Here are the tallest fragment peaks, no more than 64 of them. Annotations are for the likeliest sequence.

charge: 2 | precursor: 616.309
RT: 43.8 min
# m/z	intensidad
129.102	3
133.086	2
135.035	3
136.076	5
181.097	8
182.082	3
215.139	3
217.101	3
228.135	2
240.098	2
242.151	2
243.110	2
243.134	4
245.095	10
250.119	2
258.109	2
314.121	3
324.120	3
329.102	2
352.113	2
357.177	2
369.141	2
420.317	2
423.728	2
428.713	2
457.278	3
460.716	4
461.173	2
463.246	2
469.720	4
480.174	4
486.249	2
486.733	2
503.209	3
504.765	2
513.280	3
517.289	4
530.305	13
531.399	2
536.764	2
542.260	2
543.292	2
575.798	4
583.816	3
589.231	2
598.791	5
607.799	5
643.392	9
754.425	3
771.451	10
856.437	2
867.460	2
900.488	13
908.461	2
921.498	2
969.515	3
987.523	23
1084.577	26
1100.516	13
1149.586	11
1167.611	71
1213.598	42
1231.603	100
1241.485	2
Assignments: 1084.577 = y9, 987.523 = y8, 530.305 = y4, 900.488 = y7, 1100.516 = b9, 771.451 = y6, 245.095 = b2, 643.392 = y5, 181.097 = b2-CH4SO, 607.799 = precursor-NH3(2+), 243.134 = y2-NH3, 217.101 = a2, 969.515 = y8-H2O, 314.121 = b3-H2O, 513.280 = y4-NH3, 754.425 = y6-NH3, 908.461 = b8-CH4SO, 589.231 = b5, 357.177 = y3-NH3, 242.151 = y2-H2O, 486.733 = b8(2+), 461.173 = b4
Candidate peptides:
* M(ox)PSEQIRNQL (prob. 99%)
Modified residues: oxidation on M1
Elemental formula: C50H86N16O18S
Explained intensity: 34%
Bond coverage: 8 of 9
Measured neutral mass: 1230.603 Da
Order not fixed by the main ion series: R7-N8

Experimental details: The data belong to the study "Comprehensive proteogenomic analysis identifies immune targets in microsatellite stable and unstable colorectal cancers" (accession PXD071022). Organism of origin: Homo sapiens. Sample details: material: primary tumor tissue (colon); clinical group: colorectal adenocarcinoma; extract: HLA class I peptides (W6/32 immunoprecipitation). Digestion enzyme: none used. Instrument for these spectra: Orbitrap Ascend.